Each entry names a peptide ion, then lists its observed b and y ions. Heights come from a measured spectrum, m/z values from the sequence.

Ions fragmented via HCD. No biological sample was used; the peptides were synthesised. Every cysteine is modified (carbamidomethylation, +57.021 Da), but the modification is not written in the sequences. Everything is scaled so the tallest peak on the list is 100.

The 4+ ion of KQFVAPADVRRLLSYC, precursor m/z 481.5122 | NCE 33
179.048 (I=20) [y1]
257.161 (I=4) [b2]
342.112 (I=4) [y2]
404.229 (I=17) [b3]
450.571 (I=8) [y11^3]
503.298 (I=32) [b4]
527.979 (I=1) [b14^3]
533.795 (I=40) [y8^2]
574.335 (I=7) [b5]
591.308 (I=4) [y9^2]
626.827 (I=13) [y10^2]
675.353 (I=100) [y11^2]
710.872 (I=13) [y12^2]
811.413 (I=1) [y6]

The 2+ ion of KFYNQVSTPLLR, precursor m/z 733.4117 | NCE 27
175.119 (I=30) [y1]
276.171 (I=22) [b2]
288.203 (I=5) [y2]
439.234 (I=15) [b3]
498.340 (I=35) [y4]
553.277 (I=5) [b4]
599.388 (I=19) [y5]
669.364 (I=11) [y11^2]
681.336 (I=10) [b5]
686.420 (I=96) [y6]
780.404 (I=17) [b6]
785.488 (I=70) [y7]
867.436 (I=4) [b7]
913.547 (I=44) [y8]
968.484 (I=14) [b8]
1027.589 (I=63) [y9]
1178.620 (I=7) [b10]
1190.653 (I=100) [y10]
1337.721 (I=49) [y11]

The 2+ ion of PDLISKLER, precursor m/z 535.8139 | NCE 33
175.119 (I=18) [y1]
213.087 (I=79) [b2]
304.162 (I=5) [y2]
316.690 (I=4) [y5^2]
326.171 (I=73) [b3]
373.232 (I=6) [y6^2]
417.246 (I=15) [y3]
429.774 (I=31) [y7^2]
439.255 (I=7) [b4]
487.287 (I=20) [y8^2]
526.287 (I=3) [b5]
545.341 (I=21) [y4]
632.373 (I=100) [y5]
745.457 (I=46) [y6]
858.541 (I=29) [y7]
896.509 (I=2) [b8]
973.568 (I=29) [y8]

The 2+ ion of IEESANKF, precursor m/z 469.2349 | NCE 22
166.086 (I=10) [y1]
243.134 (I=67) [b2]
294.181 (I=3) [y2]
348.172 (I=1) [y6^2]
372.177 (I=9) [b3]
386.695 (I=4) [b7^2]
408.224 (I=4) [y3]
412.693 (I=2) [y7^2]
459.209 (I=2) [b4]
479.261 (I=5) [y4]
530.246 (I=4) [b5]
566.293 (I=21) [y5]
644.289 (I=2) [b6]
695.336 (I=100) [y6]
772.384 (I=6) [b7]
824.378 (I=40) [y7]

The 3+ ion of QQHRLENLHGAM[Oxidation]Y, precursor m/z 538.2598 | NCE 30
182.081 (I=45) [y1]
257.124 (I=7) [b2]
329.117 (I=38) [y2]
400.154 (I=3) [y3]
453.731 (I=6) [b7^2]
510.273 (I=18) [b8^2]
532.247 (I=100) [y9^2]
578.802 (I=15) [b9^2]
594.234 (I=5) [y5]
607.313 (I=29) [b10^2]
610.298 (I=7) [y10^2]
642.831 (I=34) [b11^2]
678.828 (I=39) [y11^2]
716.349 (I=27) [b12^2]
742.857 (I=7) [y12^2]
906.454 (I=5) [b7]
1019.538 (I=9) [b8]

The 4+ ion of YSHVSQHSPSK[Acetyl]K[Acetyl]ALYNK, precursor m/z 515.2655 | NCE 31
147.113 (I=30) [y1]
261.156 (I=44) [y2]
269.155 (I=6) [y4^2]
304.674 (I=15) [y5^2]
388.162 (I=24) [b3]
389.727 (I=7) [y6^2]
424.219 (I=81) [y3]
463.709 (I=15) [b8^2]
484.241 (I=18) [b12^3]
487.230 (I=15) [b4]
537.303 (I=77) [y4]
555.752 (I=8) [b10^2]
566.822 (I=5) [y9^2]
608.340 (I=100) [y5]
640.805 (I=75) [b11^2]
725.857 (I=48) [b12^2]
761.376 (I=28) [b13^2]
778.446 (I=27) [y6]
839.379 (I=8) [b7]
926.411 (I=18) [b8]
1023.464 (I=5) [b9]

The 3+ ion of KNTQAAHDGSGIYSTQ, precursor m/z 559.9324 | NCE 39
147.076 (I=100) [y1]
243.145 (I=6) [b2]
248.124 (I=21) [y2]
344.193 (I=2) [b3]
376.196 (I=4) [b7^2]
433.709 (I=9) [b8^2]
462.220 (I=6) [b9^2]
472.251 (I=2) [b4]
505.736 (I=8) [b10^2]
534.247 (I=47) [b11^2]
543.289 (I=3) [b5]
590.789 (I=13) [b12^2]
614.326 (I=7) [b6]
751.385 (I=6) [b7]
775.348 (I=3) [y15^2]
866.411 (I=3) [b8]
923.433 (I=3) [b9]
1067.486 (I=8) [b11]
1180.571 (I=6) [b12]

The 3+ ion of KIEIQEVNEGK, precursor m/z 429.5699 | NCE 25
147.113 (I=6) [y1]
204.134 (I=30) [y2]
224.114 (I=4) [y4^2]
242.186 (I=5) [b2]
273.648 (I=8) [y5^2]
306.689 (I=14) [b5^2]
333.177 (I=15) [y3]
371.229 (I=43) [b3]
402.198 (I=3) [y7^2]
447.220 (I=100) [y4]
484.313 (I=75) [b4]
546.288 (I=70) [y5]
612.372 (I=23) [b5]
675.331 (I=88) [y6]
741.414 (I=44) [b6]
803.389 (I=3) [y7]
840.483 (I=1) [b7]

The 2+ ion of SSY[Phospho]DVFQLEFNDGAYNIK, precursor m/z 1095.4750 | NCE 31
147.113 (I=10) [y1]
374.240 (I=11) [y3]
533.128 (I=100) [b4]
537.303 (I=16) [y4]
632.196 (I=33) [b5]
665.362 (I=42) [y6]
894.432 (I=32) [y8]
1041.500 (I=66) [y9]
1170.543 (I=77) [y10]
1283.627 (I=44) [y11]
1411.685 (I=33) [y12]
1558.754 (I=47) [y13]

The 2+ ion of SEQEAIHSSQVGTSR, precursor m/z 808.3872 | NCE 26
175.119 (I=7) [y1]
217.082 (I=6) [b2]
345.140 (I=11) [b3]
420.220 (I=13) [y4]
474.183 (I=11) [b4]
479.739 (I=12) [y9^2]
545.220 (I=39) [b5]
571.799 (I=9) [y11^2]
636.321 (I=12) [y12^2]
647.347 (I=7) [y6]
658.304 (I=12) [b6]
700.350 (I=20) [y13^2]
734.379 (I=17) [y7]
795.363 (I=31) [b7]
821.411 (I=41) [y8]
882.395 (I=10) [b8]
958.470 (I=100) [y9]
1071.554 (I=29) [y10]
1142.591 (I=20) [y11]
1196.554 (I=8) [b11]

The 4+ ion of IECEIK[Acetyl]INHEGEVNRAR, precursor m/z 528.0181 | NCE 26
243.134 (I=18) [b2]
308.188 (I=1) [y5^2]
401.220 (I=2) [y7^2]
403.165 (I=4) [b3]
432.225 (I=2) [y11^3]
465.741 (I=2) [y8^2]
488.927 (I=8) [y12^3]
526.622 (I=12) [y13^3]
532.207 (I=1) [b4]
534.271 (I=3) [y9^2]
569.636 (I=9) [y14^3]
591.292 (I=9) [y10^2]
622.979 (I=100) [y15^3]
647.834 (I=13) [y11^2]
665.994 (I=26) [y16^3]
732.887 (I=15) [y12^2]
789.429 (I=12) [y13^2]
853.950 (I=5) [y14^2]

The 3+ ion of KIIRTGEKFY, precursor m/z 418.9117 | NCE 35
182.081 (I=100) [y1]
242.186 (I=3) [b2]
329.150 (I=46) [y2]
399.745 (I=14) [b7^2]
457.245 (I=3) [y3]
463.793 (I=9) [b8^2]
507.274 (I=31) [y8^2]
537.327 (I=6) [b9^2]
563.816 (I=37) [y9^2]
798.483 (I=54) [b7]
900.457 (I=3) [y7]
926.578 (I=3) [b8]

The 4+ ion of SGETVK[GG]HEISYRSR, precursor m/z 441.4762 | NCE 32
145.061 (I=26) [b2]
175.119 (I=4) [y1]
262.151 (I=3) [y2]
274.103 (I=5) [b3]
334.677 (I=5) [y5^2]
349.849 (I=5) [y8^3]
375.151 (I=2) [b4]
391.219 (I=24) [y6^2]
430.562 (I=13) [y9^3]
455.741 (I=31) [y7^2]
463.585 (I=18) [y10^3]
497.267 (I=39) [y11^3]
524.270 (I=100) [y8^2]
540.281 (I=17) [y12^3]
559.289 (I=25) [y13^3]
645.339 (I=79) [y9^2]
668.347 (I=3) [y5]
694.873 (I=30) [y10^2]
745.397 (I=24) [y11^2]
910.474 (I=3) [y7]